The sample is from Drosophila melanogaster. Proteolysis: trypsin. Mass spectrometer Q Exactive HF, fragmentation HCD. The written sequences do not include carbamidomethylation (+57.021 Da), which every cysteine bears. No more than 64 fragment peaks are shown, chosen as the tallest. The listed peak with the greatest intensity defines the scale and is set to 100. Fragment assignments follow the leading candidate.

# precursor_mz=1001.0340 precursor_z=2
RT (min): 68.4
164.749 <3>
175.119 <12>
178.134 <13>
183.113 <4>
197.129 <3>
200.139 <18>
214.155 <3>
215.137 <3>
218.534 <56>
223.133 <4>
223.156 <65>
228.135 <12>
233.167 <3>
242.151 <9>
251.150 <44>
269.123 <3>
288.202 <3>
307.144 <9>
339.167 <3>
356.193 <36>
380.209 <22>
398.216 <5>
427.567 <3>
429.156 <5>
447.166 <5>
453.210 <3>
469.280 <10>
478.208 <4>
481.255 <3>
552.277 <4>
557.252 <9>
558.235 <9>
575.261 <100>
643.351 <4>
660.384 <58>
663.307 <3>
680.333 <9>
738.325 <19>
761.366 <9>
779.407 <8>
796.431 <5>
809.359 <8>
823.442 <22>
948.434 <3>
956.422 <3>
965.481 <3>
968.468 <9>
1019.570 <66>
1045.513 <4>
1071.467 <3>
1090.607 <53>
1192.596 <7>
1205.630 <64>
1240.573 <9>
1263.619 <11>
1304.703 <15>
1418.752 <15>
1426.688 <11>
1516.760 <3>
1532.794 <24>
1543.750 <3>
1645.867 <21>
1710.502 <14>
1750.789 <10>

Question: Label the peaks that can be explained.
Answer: 175.12 y1 | 197.13 internal-PV | 200.14 a2 | 214.16 internal-LQ-CO | 228.14 b2 | 242.15 internal-LQ | 288.20 y2 | 339.17 b3-NH3 | 356.19 b3 | 469.28 b4 | 643.35 y5-NH3 | 660.38 y5 | 680.33 b6-NH3 | 779.41 b7-NH3 | 796.43 b7 | 823.44 y6 | 965.48 b9-NH3 | 1019.57 y8 | 1090.61 y9 | 1205.63 y10 | 1304.70 y11 | 1418.75 y12 | 1532.79 y13 | 1645.87 y14

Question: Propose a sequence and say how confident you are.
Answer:
1) NLQLNNVDAPVYPQFLR | 99%
Probably co-isolated: HIFTFDGLNFAYPGNCK [z=2] - 251.15 b2 | 307.14 y2 | 398.22 b3 | 478.21 y4 | 575.26 y5 | 738.33 y6 | 761.37 b6 | 809.36 y7 | 1045.51 b9 | 1240.57 y11 | 1263.62 b11 | 1426.69 b12 | 1750.79 y15